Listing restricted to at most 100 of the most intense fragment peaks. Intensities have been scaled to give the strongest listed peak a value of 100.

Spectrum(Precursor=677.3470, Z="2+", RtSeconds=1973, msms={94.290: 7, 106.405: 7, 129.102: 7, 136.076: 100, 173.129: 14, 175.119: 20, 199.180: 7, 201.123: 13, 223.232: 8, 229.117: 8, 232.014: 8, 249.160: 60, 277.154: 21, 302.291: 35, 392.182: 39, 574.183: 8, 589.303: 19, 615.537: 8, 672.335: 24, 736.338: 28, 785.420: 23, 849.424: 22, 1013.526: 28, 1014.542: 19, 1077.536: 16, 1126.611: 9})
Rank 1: YLDLIM(+15.99)NSNVR [0.99]
Formula: C58H96N16O19S; Bonds covered: 6 of 10; Precursor neutral mass: 1352.679 Da
Peak labels: 136.076 [imm Y] | 249.160 [a2] | 392.182 [b3] | 736.338 [y6] | 785.420 [y7-CH4SO] | 849.424 [y7] | 277.154 [b2] | 175.119 [y1] | 589.303 [y5] | 1077.536 [y9] | 201.123 [internal-LD-CO] | 229.117 [internal-LD]

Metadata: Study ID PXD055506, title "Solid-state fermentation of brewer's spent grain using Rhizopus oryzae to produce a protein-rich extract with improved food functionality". Species listed for the study: Hordeum vulgare and Rhizopus arrhizus. Conditions of this sample: treatment: solid-state fermentation with Rhizopus oryzae; material: brewer's spent grain. Protein cleavage by trypsin. Acquisition: HCD on Q Exactive HF.